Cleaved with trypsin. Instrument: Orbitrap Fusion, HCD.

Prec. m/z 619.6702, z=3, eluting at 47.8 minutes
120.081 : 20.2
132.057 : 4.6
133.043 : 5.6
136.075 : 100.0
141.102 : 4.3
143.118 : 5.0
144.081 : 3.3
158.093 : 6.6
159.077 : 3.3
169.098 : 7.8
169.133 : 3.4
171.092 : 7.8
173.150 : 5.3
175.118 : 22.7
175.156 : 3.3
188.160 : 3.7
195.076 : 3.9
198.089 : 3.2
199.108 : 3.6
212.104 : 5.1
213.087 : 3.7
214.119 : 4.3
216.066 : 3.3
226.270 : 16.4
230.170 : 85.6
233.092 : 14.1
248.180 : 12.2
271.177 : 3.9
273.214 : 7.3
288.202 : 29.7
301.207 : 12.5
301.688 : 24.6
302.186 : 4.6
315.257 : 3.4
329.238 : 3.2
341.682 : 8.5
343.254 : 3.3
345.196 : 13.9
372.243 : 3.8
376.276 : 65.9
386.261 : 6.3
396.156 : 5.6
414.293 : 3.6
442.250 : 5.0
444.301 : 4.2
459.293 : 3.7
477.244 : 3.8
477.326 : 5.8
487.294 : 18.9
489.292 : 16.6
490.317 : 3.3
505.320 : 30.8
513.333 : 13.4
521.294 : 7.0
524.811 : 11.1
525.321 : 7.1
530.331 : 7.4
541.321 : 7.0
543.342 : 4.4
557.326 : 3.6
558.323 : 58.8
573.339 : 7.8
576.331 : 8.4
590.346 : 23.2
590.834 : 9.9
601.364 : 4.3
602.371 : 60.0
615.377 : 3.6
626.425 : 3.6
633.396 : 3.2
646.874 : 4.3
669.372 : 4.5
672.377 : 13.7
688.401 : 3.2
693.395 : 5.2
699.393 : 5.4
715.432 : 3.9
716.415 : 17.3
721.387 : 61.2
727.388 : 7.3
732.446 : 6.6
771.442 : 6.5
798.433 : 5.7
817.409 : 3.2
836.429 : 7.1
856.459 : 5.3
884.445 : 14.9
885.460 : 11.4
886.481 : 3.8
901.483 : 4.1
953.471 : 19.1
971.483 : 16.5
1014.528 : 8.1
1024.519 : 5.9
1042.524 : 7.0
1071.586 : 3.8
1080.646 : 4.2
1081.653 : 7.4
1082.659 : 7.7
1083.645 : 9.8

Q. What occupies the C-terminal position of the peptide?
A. K (lysine).

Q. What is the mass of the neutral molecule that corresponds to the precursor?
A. It comes to 1855.989 Da, via (m/z − 1.00728) × 3.

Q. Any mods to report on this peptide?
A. Yes, this peptide has a TMT 6/10/11-plex tag on the N-terminus and a TMT 6/10/11-plex tag on K12.

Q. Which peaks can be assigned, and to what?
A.
immonium Y	136.075
int. SA	159.077
int. NP	212.104
int. VN	214.119
tag ion	230.170
a1	273.214
b1	301.207
y3^2+	301.688
y1	376.276
a2	459.293
b2	487.294
y2	505.320
a3	530.331
b3	558.323
y3	602.371
a4	693.395
y4-17	699.393
y4	716.415
b4	721.387
a5	856.459
b5	884.445
b6-18	953.471
b6	971.483
a7	1014.528
b7-18	1024.519
b7	1042.524

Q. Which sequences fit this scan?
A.
- [TMT6plex]-AWAYYSAVNPEK[TMT6plex], secure, 99%

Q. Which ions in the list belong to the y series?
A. y1, y2, y3 and y4.